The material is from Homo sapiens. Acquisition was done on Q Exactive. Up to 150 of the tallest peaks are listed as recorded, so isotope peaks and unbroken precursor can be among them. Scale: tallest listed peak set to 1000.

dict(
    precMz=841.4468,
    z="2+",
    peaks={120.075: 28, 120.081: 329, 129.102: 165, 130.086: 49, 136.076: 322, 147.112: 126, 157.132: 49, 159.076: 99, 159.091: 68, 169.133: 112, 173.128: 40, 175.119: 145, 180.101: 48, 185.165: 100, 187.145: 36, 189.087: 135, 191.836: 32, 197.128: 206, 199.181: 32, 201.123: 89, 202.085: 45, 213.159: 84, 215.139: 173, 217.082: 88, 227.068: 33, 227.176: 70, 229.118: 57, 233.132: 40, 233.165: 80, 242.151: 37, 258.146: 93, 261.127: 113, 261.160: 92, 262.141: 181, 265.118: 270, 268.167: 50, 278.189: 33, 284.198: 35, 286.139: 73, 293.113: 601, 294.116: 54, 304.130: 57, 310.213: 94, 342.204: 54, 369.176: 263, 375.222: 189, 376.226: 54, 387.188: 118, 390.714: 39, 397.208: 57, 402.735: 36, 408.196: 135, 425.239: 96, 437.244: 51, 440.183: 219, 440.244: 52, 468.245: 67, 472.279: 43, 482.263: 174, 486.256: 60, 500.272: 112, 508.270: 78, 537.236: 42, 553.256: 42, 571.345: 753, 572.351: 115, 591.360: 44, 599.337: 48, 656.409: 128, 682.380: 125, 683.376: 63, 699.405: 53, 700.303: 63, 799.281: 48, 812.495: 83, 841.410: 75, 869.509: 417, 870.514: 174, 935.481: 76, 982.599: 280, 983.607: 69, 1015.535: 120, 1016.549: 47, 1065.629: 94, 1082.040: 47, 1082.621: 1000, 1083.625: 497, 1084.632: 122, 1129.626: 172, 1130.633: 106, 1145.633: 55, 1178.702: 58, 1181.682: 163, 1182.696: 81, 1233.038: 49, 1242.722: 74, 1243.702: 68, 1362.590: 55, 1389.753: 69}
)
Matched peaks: F immonium = 120.08; y1-H2O = 129.10; y1-NH3 = 130.09; Y immonium = 136.08; y1 = 147.11; internal PV-CO = 169.13; internal VI-CO = 185.17; internal PV = 197.13; internal ID-CO = 201.12; internal VI = 213.16; internal ID = 229.12; internal LM[+15.9949]-CO = 233.13; internal FL-CO = 233.17; internal IQ = 242.15; internal LM[+15.9949] = 261.13; internal FL = 261.16; y2 = 262.14; a2 = 265.12; internal LGI = 284.20; b2 = 293.11; b2 iso1 = 294.12; internal PVI = 310.21; y3 = 375.22; y3 iso1 = 376.23; internal FLM[+15.9949] = 408.20; internal PVID = 425.24; b3 = 440.18; internal EFLM[+15.9949] = 537.24; b4 = 553.26; y5 = 571.35; y5 iso1 = 572.35; y6-NH3 = 682.38; y6-NH3 iso1 = 683.38; y6 = 699.41; b5 = 700.30; y7 = 812.50; y8 = 869.51; y8 iso1 = 870.51; y9 = 982.60; y9 iso1 = 983.61; y10-CH4SO = 1065.63; y10 = 1129.63; y10 iso1 = 1130.63; y11-CH4SO = 1178.70; y11 = 1242.72; y12 = 1389.75
Likeliest peptide: YEFLM[+15.9949]LGIQPVIDK
Assignment confidence: 0.99
Other contenders: nothing close
Chemical formula: C79H124N16O22S | Measured neutral mass: 1680.879 Da | Order not fixed by the main ion series: Y1-E2, P10-V11